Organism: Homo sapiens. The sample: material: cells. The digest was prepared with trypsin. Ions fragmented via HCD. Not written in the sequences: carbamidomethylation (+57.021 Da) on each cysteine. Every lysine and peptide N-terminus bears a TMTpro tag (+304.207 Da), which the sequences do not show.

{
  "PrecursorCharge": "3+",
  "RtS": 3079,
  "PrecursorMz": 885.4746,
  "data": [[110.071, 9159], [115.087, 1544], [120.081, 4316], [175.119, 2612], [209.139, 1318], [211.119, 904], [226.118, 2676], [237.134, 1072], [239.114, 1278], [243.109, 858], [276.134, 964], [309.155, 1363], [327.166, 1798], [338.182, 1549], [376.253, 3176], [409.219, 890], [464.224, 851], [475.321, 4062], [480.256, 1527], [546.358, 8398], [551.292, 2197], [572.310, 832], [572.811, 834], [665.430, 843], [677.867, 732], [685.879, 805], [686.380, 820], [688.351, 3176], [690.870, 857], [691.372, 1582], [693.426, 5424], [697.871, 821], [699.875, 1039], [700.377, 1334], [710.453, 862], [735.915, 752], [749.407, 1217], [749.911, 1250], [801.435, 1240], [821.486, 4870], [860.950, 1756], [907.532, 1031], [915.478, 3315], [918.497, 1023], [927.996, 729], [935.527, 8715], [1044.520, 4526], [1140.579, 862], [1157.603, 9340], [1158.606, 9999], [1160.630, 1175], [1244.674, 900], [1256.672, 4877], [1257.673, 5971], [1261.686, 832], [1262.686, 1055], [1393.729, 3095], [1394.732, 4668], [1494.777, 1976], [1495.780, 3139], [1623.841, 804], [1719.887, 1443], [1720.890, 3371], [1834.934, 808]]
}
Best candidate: AVAFQNPQTHVIENLHAAAYR [99%]
Mods: only the fixed ones
Theoretical neutral mass: 2653.4050 Da
Error: -1.1 ppm
Matched intensity: 89%
Source protein: Cytochrome b-c1 complex subunit 2, mitochondrial (UQCRC2, P22695)
Residues: 163-183
Protein's organism: Homo sapiens
Precursor neutral mass: 2653.402 Da
Identified fragments: imm(H) 110.071, imm(F) 120.081, y1 175.119, internal HV-CO 209.139, internal TH-CO 211.119, internal PQ 226.118, internal HV 237.134, internal TH 239.114, internal QN 243.109, internal FQ 276.134, internal PQT-H2O 309.155, internal PQT 327.166, y2 338.182, b1 376.253, y3 409.219, internal PQTH 464.224, b2 475.321, y4 480.256, b3 546.358, y5 551.292, a4 665.430, y6 688.351, b10-H2O++ 690.870, b4 693.426, b10++ 699.875, b10++ isotope 700.377, b11++ 749.407, b11++ isotope 749.911, y7 801.435, b5 821.486, a6 907.532, y8 915.478, b6-NH3 918.497, b6 935.527, y9 1044.520, y10-NH3 1140.579, y10 1157.603, y10 isotope 1158.606, b8 1160.630, y11 1256.672, y11 isotope 1257.673, b9 1261.686, b9 isotope 1262.686, y12 1393.729, y12 isotope 1394.732, y13 1494.777, y13 isotope 1495.780, y15 1719.887